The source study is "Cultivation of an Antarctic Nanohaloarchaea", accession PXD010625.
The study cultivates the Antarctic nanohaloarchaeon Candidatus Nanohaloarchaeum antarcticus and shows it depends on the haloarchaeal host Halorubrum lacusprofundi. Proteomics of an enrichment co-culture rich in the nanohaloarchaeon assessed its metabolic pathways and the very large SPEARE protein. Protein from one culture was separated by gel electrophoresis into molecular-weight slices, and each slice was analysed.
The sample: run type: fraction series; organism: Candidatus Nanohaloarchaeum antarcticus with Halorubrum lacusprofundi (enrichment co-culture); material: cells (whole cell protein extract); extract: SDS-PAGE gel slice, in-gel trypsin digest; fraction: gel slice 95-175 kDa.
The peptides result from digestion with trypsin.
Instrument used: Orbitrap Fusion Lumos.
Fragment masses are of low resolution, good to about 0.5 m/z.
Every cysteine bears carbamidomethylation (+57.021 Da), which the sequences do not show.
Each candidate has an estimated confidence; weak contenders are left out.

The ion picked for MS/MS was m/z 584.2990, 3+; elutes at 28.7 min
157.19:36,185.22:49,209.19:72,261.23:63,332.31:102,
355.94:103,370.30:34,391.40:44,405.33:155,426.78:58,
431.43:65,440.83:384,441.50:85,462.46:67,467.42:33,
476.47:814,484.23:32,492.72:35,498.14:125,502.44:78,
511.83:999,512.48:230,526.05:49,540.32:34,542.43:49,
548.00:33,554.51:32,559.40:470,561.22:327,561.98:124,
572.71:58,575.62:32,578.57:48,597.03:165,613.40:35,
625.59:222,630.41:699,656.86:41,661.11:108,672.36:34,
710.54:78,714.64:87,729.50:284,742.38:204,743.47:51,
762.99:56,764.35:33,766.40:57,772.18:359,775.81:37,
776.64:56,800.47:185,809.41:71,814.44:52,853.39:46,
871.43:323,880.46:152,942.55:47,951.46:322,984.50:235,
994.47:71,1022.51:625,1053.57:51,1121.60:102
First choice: AHDDRDVAAAVAGAVANK
Est. probability: 99%
Molecular formula: C72H119N25O26
Matched intensity: 77%
Neutral mass: 1749.875 Da
Order not shown by the fragments: A1-H2, R5-D6, N17-K18
Peak assignments: 209.19: b_2; 261.23: y_2; 332.31: y_3; 355.94: b_6^2; 405.33: b_7^2; 431.43: y_4; 440.83: b_8^2; 476.47: b_9^2; 502.44: y_5; 511.83: b_10^2; 542.43: y_6-NH3; 559.40: y_6; 561.22: b_11^2; 597.03: b_12^2; 613.40: y_7-NH3; 625.59: b_13^2; 630.41: y_7; 656.86: y_14^2; 661.11: b_14^2; 714.64: y_15^2; 729.50: y_8; 762.99: y_16-H2O^2; 772.18: y_16^2; 800.47: y_9; 809.41: b_7; 871.43: y_10; 880.46: b_8; 942.55: y_11; 951.46: b_9; 1022.51: b_10; 1121.60: b_11